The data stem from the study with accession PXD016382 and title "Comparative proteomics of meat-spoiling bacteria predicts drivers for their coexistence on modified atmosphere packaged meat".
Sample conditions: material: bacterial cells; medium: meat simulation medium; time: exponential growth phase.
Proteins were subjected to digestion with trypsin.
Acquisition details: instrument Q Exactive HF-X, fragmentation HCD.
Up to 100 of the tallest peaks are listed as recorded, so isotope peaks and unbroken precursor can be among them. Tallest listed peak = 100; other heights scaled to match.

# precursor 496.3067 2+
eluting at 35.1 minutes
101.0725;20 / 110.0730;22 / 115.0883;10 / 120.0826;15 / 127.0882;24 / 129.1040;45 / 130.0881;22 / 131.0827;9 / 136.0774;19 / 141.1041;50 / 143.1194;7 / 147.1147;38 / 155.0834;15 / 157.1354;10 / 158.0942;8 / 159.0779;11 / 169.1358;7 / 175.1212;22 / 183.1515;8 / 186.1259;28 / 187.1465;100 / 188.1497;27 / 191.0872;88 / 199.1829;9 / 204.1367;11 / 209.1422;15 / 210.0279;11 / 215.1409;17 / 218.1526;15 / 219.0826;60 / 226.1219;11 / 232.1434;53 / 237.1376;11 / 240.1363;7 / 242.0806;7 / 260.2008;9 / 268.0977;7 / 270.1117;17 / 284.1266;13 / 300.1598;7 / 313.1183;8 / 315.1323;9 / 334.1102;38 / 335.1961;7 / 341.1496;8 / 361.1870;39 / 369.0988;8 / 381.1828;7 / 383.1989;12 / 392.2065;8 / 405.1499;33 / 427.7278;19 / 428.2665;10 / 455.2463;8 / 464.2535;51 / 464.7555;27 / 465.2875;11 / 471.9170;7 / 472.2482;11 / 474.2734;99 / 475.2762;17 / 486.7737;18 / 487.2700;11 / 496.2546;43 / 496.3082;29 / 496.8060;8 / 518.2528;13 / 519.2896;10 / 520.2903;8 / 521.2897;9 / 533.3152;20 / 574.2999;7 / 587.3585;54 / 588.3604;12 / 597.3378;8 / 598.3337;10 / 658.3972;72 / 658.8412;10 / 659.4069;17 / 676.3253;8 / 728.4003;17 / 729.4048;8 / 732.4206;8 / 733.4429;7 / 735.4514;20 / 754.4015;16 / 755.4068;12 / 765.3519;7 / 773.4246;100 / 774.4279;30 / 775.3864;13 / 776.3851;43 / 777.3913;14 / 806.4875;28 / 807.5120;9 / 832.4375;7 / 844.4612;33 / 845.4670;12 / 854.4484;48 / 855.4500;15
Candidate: K[+57.0215]AYQLALK
Match confidence: 0.20
Lower-ranked matches: [+57.0215]-KAYQLALK, probability 0.15
Measured neutral mass: 990.599 Da
Annotated peaks (first sequence):
y1+	147.11
y2+	260.20
y6+	735.45
y7+	806.49
b6+	732.42
y1-H2O+	129.10
y1-NH3+	130.09
b2-NH3+	240.14
precursor++	496.31
immonium Q	101.07
immonium Y	136.08
precursor++ 13C	496.81